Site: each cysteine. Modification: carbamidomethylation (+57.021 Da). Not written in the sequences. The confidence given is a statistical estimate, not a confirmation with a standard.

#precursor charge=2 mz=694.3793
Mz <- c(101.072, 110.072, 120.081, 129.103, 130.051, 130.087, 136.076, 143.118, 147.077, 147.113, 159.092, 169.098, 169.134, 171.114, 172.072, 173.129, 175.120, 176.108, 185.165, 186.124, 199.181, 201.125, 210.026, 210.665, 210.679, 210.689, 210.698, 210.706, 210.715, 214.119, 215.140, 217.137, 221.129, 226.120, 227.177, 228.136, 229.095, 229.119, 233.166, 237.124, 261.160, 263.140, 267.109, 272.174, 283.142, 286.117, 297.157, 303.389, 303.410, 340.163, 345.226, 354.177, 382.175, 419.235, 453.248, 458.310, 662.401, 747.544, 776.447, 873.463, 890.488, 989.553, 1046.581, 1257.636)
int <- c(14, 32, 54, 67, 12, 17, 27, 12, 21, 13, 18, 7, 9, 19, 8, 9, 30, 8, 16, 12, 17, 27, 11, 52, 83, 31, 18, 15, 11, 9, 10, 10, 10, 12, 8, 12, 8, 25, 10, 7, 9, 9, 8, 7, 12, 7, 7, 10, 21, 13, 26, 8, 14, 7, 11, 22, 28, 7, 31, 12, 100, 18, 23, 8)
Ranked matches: {"LGGNGVNNGFLGLR": "99%"}
Modifications: none | Formula: C60H98N20O18 | Precursor mass error: +5.2 ppm | Matched intensity: 35% | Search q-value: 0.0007 | From protein: Acyl-coenzyme A oxidase (Dmel\CG4586, Q9W3U0) | Protein's organism: Drosophila melanogaster | Measured neutral mass: 1386.744 Da
Fragment annotation: 120.081 is imm F, 143.118 is a_2, 171.114 is b_2, 175.120 is y_1, 228.136 is b_3, 229.095 is internal GGN, 286.117 is internal NNG, 345.226 is y_3, 382.175 is b_5-NH3, 458.310 is y_4, 662.401 is y_6, 776.447 is y_7, 873.463 is y_8-NH3, 890.488 is y_8, 989.553 is y_9, 1046.581 is y_10, 1257.636 is y_13-NH3

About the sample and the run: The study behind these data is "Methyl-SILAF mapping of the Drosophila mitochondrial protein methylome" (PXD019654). The analysed material came from Drosophila melanogaster. The peptides come from proteins digested with trypsin. The experiment used HCD for fragmentation.